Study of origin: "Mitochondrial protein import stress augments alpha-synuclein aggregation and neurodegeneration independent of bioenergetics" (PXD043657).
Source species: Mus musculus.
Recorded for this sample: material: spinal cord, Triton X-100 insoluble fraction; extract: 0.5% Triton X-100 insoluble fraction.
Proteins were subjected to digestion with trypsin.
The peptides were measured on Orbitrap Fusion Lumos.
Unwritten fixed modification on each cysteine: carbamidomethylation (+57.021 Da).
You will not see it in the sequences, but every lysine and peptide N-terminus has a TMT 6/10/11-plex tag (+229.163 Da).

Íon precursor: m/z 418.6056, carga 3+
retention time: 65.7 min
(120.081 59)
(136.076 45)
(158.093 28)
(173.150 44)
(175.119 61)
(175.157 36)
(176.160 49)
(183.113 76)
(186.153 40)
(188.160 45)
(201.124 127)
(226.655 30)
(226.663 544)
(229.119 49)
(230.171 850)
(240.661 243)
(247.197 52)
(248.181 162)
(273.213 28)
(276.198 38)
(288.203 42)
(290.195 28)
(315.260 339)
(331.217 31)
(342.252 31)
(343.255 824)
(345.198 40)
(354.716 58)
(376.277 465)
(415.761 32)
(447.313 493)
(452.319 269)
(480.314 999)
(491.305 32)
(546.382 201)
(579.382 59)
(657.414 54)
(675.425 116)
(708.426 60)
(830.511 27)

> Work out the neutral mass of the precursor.
Neutral mass = 3 × (m/z − 1.00728) = 1252.795 Da.

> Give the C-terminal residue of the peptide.
Lysine, K.

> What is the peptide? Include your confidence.
LHVEVAK, 0.99

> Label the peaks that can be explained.
376.277  y1+
447.313  y2+
546.382  y3+
675.425  y4+
343.255  b1+
480.314  b2+
240.661  b2++
579.382  b3+
290.195  b3++
708.426  b4+
354.716  b4++
657.414  y4-H2O+
315.260  a1+
452.319  a2+
201.124  internal VE-CO
229.119  internal VE
230.171  cleaved tag

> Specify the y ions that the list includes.
y1, y2, y3 and y4.

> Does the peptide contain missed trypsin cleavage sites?
There are none.

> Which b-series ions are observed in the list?
b1, b2, b3 and b4.

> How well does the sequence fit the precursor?
theoretical_mz=418.6042; error=+3.2 ppm.